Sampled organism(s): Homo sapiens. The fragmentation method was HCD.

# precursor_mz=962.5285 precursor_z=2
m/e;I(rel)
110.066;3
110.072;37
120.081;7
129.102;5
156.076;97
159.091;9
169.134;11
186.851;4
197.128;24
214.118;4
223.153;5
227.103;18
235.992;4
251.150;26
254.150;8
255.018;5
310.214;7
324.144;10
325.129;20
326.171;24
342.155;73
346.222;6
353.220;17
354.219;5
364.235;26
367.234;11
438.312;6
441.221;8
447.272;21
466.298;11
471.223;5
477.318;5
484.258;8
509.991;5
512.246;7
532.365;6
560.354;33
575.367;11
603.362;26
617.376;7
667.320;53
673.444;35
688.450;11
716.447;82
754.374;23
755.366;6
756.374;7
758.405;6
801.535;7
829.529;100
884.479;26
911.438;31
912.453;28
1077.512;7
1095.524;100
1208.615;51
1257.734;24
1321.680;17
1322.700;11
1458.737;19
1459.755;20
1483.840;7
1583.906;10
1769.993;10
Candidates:
1) GVPVLHLIPSPFPEVWH | secure, 99%
Modified residues: none; Monoisotopic mass: 1923.0407 Da; Precursor mass error: +0.9 ppm; Explained intensity: 81%; Cleavages seen: 12 of 16; Protein match: Glutaminyl-peptide cyclotransferase (QPCT, Q16769); Position in protein: 314-330; Taxon: Homo sapiens; Measured neutral mass: 1923.042 Da
Matched peaks:
mz,ion
110.072,imm(H)
120.081,imm(F)
129.102,a2
156.076,y1
159.091,imm(W)
169.134,internal VP-CO
197.128,internal VP
223.153,internal LH-CO
227.103,internal PE
251.150,internal LH
254.150,b3
310.214,internal PVL
324.144,y2-H2O
326.171,internal PEV
342.155,y2
353.220,b4
364.235,internal LHL
441.221,y3
447.272,internal PVLH
466.298,b5
471.223,internal PFPE
477.318,internal LHLI
512.246,internal PEVW
560.354,internal PVLHL
575.367,a6
603.362,b6
667.320,y5
688.450,a7
716.447,b7
756.374,internal PFPEVW
801.535,a8
829.529,b8
884.479,y15++
911.438,y7
1077.512,y9-H2O
1095.524,y9
1208.615,y10
1257.734,b12
1321.680,y11
1458.737,y12
1483.840,b14